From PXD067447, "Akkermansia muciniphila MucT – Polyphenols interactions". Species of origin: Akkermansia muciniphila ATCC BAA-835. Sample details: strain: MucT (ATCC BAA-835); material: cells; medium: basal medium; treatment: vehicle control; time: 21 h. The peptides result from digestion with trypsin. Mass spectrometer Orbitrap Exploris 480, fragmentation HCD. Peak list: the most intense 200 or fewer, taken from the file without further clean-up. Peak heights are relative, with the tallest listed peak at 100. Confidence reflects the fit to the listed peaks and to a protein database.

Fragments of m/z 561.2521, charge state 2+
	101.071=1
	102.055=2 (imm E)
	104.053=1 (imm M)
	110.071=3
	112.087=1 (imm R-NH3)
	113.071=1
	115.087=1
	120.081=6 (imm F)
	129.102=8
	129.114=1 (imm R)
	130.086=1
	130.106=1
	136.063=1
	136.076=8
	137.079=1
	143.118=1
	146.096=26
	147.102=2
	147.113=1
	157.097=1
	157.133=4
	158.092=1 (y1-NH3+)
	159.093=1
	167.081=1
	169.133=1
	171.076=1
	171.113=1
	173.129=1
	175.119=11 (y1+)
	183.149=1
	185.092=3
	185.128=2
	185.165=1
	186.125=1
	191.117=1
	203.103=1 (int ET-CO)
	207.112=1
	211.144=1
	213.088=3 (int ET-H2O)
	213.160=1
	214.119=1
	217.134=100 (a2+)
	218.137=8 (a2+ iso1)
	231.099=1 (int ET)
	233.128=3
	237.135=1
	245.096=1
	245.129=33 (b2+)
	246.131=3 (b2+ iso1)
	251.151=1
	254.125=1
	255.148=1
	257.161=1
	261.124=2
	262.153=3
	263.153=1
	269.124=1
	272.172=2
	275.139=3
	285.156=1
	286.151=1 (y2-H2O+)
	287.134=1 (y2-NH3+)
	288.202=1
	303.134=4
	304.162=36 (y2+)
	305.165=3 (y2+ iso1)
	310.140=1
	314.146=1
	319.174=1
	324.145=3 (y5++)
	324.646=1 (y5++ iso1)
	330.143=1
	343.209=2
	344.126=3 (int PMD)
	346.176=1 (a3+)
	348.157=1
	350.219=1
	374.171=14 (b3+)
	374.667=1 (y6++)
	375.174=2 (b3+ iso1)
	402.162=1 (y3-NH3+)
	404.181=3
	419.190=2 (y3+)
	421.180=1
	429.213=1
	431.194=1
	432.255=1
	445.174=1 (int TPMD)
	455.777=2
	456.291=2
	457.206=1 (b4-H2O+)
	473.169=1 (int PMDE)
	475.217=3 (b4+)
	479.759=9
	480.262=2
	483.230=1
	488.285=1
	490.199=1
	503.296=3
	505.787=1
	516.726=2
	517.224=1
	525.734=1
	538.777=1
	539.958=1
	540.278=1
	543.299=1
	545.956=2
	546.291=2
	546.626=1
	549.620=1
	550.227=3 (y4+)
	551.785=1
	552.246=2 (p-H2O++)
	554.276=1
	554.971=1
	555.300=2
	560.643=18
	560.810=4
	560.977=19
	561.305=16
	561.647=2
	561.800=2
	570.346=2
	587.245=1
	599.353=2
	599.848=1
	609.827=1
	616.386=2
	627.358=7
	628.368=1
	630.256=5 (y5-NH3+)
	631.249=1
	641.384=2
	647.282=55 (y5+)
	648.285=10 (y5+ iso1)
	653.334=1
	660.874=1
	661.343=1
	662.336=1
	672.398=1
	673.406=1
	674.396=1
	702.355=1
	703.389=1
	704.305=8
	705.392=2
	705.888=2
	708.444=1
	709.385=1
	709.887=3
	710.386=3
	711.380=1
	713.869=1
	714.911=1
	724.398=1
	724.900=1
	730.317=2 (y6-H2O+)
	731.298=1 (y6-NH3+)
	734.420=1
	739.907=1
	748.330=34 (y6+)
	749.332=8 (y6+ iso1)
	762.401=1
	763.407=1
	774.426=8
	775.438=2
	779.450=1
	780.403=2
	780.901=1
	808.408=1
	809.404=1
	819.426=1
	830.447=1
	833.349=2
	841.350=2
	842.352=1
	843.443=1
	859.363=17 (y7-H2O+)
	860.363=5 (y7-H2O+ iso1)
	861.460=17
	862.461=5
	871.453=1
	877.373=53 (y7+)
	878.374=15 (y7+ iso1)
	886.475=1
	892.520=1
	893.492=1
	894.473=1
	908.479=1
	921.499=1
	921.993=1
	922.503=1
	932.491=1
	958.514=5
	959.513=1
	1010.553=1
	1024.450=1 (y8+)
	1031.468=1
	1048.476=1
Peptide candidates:
1) (+26.02)-AFETPMDER, 85%
PTMs: an acetaldehyde adduct on the N-terminus | Theoretical neutral mass: 1120.4859 Da | Mass error: +3.3 ppm | Backbone bonds with an ion: 8 of 8 | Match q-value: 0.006 | From protein: Small ribosomal subunit protein bS21 (rpsU, B2UNE2) | Species: Akkermansia muciniphila | Order not fixed by the main ion series: none